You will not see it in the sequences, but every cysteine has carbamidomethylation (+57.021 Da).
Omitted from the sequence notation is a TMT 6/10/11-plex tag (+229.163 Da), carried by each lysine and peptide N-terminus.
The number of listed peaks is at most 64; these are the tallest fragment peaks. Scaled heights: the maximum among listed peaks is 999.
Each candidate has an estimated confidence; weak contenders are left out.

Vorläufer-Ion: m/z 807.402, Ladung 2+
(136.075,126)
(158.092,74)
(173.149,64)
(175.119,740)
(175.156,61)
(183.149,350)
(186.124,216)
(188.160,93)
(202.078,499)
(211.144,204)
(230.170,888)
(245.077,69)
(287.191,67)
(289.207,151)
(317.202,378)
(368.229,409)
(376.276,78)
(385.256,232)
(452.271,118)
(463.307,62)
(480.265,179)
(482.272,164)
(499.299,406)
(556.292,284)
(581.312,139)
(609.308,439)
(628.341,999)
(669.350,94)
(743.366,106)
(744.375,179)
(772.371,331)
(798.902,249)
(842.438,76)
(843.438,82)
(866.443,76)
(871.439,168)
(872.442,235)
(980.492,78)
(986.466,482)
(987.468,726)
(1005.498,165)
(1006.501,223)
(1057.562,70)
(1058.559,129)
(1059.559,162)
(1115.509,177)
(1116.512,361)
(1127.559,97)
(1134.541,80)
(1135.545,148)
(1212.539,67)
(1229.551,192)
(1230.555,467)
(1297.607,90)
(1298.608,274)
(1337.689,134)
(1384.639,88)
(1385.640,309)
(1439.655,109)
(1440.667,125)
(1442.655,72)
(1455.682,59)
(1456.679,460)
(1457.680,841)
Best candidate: SYEYVDENPIR (high)
Matched intensity: 54%; Protein: Kinase (EU348_05420, A0A411DJW4); Position in protein: 16-26; Neutral mass: 1612.789 Da; Residues whose order the peaks leave open: P9-I10
Annotated peaks:
  628.34 y5
  230.17 intact tag
  175.12 y1
  986.47 b6
  609.31 b3
  368.23 y3-NH3
  499.30 y4
  317.20 b1
  183.15 int PI-CO
  772.37 b4
  385.26 y3
  211.14 int PI
  1229.55 b8
  480.27 b2
  744.38 a4
  1115.51 b7
  871.44 b5
  1005.50 y8
  482.27 y4-NH3
  289.21 a1
  581.31 a3
  136.08 imm(Y)
  452.27 a2
  743.37 y6
  1297.61 y10
  843.44 y7 isotope
  1134.54 y9
  842.44 y7
  158.09 y1-NH3
  245.08 int DE

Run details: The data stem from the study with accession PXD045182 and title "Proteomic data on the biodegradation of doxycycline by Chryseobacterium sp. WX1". Material from Chryseobacterium sp. P567 was analysed. Conditions of this sample: strain: WX1; material: cells; time: 24 h; medium: doxycycline degradation medium. Protease used: trypsin. For these measurements the instrument was Orbitrap Exploris 480 and fragmentation was done by HCD.